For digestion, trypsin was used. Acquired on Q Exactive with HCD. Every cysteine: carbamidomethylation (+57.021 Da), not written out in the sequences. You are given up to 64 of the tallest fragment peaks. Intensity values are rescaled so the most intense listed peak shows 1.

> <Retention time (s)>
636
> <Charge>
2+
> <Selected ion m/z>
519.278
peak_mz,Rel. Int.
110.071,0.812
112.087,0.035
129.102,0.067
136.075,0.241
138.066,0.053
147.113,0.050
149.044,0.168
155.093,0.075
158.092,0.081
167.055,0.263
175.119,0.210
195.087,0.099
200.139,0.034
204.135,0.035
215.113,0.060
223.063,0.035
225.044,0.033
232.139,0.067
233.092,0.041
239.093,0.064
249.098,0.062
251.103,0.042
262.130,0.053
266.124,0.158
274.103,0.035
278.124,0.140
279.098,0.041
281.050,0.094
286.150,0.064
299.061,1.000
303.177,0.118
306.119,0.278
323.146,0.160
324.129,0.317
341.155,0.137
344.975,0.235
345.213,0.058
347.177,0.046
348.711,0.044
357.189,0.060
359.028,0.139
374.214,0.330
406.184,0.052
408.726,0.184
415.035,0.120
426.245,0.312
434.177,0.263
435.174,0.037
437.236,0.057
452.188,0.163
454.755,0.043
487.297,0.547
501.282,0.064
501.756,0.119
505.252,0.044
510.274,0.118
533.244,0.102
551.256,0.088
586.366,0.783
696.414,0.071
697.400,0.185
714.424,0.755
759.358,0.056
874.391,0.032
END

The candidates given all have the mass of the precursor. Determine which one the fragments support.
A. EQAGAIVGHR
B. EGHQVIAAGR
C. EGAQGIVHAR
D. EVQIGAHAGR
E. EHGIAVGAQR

B.

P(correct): 99%
Ion assignments: immonium H (110.071), immonium R-17 (112.087), y1-17 (158.092), y1 (175.119), int GH (195.087), y2-17 (215.113), y2 (232.139), int HQ (266.124), y3-17 (286.150), y3 (303.177), b3-18 (306.119), int GHQ (323.146), b3 (324.129), y4-17 (357.189), y4 (374.214), y8^2 (426.245), b4-18 (434.177), b4 (452.188), y9^2 (454.755), y5 (487.297), parent-18^2 (510.274), b5-18 (533.244), b5 (551.256), y6 (586.366), y7-17 (697.400), y7 (714.424)